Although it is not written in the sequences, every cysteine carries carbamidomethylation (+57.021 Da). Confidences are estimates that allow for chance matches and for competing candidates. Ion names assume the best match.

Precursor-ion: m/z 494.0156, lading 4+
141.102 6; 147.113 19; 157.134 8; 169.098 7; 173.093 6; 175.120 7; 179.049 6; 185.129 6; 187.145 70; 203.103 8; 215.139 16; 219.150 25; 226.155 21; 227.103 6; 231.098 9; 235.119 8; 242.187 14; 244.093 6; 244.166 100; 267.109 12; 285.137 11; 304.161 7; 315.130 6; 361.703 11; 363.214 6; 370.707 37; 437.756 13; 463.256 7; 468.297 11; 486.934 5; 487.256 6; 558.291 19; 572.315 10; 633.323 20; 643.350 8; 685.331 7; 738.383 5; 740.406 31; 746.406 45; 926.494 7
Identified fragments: 147.113 [y1]; 244.166 [y2]; 487.256 [y4]; 558.291 [y5]; 926.494 [y9]; 215.139 [b2]; 685.331 [b6]; 226.155 [y2-H2O]; 738.383 [y14-NH3^2]; 187.145 [a2]; 157.134 [AL-CO internal]; 185.129 [AL internal]; 235.119 [PH internal]; 244.093 [QD internal]; 267.109 [EH internal]; 315.130 [AQD internal]; 363.214 [PHK internal]
Top hit: TIEHGFPHKPSALAQDPK
Probability: 90%
Calculated mass: 1972.0167 Da; Bond coverage: 7 of 17; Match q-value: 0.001; Observed mass: 1972.033 Da

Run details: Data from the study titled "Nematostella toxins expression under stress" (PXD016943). Species: Nematostella vectensis. Sample details: material: whole polyps (3 females pooled); strain: North Carolina population; treatment: control (20 °C, normal conditions). Peptides were produced with trypsin as the protease. The measurements used Q Exactive as the mass spectrometer and HCD for fragmentation.